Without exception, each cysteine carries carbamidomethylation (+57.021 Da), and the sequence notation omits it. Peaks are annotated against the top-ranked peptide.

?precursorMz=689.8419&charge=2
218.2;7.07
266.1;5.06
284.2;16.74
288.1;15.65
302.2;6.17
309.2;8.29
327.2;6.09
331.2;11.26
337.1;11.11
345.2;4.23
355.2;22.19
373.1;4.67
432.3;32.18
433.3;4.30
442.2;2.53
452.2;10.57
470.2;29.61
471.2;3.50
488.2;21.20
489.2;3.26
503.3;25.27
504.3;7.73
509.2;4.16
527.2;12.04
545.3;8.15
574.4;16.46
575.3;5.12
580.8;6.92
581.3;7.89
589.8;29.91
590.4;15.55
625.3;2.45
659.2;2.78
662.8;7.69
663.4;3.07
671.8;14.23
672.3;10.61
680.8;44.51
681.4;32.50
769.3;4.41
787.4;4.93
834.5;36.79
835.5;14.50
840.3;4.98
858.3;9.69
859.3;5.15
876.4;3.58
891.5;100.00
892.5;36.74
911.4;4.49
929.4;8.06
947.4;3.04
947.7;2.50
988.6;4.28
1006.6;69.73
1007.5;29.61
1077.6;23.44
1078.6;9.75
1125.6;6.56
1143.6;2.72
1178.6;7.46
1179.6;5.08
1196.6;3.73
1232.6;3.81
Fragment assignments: 218.2 (y2 +AK), 331.2 (y3 +L), 432.3 (y4 +T), 503.3 (y5 +A), 574.4 (y6 +A), 834.5 (y8 +PY), 891.5 (y9 +G), 1006.6 (y10 +D), 1077.6 (y11 +A), 1178.6 (y12 +T), 589.8 (y12++), 302.2 (b3 +EAT), 373.1 (b4 +A), 488.2 (b5 +D), 545.3 (b6 +G), 876.4 (b9 +PYA), 947.4 (b10 +A), 988.6 (y10-H2O), 284.2 (b3-H2O), 355.2 (b4-H2O), 470.2 (b5-H2O), 527.2 (b6-H2O), 787.4 (b8-H2O), 858.3 (b9-H2O), 929.4 (b10-H2O), 1143.6 (b12-H2O), 345.2 (a4), 680.8 (precursor-H2O++), 433.3 (y4 iso1), 489.2 (b5 iso1), 504.3 (y5 iso1), 575.3 (y6 iso1), 835.5 (y8 iso1), 859.3 (b9-H2O iso1), 892.5 (y9 iso1), 1007.5 (y10 iso1), 1078.6 (y11 iso1), 1179.6 (y12 iso1)
Hits:
1) EATADGPYAATLAK (prob. 99%)
Chemical formula: C60H95N15O22
Monoisotopic mass: 1377.6776 Da
Mass error: -6.1 ppm
Matched intensity: 77%
Bond coverage: 10 of 13
Protein match: 60S ribosomal protein L13a (AB1Y20_004092, A0AB34J6X0)
Location: 182-195

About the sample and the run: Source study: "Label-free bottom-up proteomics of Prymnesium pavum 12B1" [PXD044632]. The sample under study is from Prymnesium parvum. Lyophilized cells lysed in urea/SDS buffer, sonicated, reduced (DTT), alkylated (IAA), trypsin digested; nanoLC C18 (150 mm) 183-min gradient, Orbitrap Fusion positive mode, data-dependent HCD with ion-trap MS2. Conditions of this sample: strain: 12B1; material: lyophilized cell pellet; extract: tryptic peptides (urea/SDS lysate). The proteins underwent trypsin digestion. Run on Orbitrap Fusion, fragmented with CID. Fragments were measured at unit resolution, so match them within 0.5 m/z.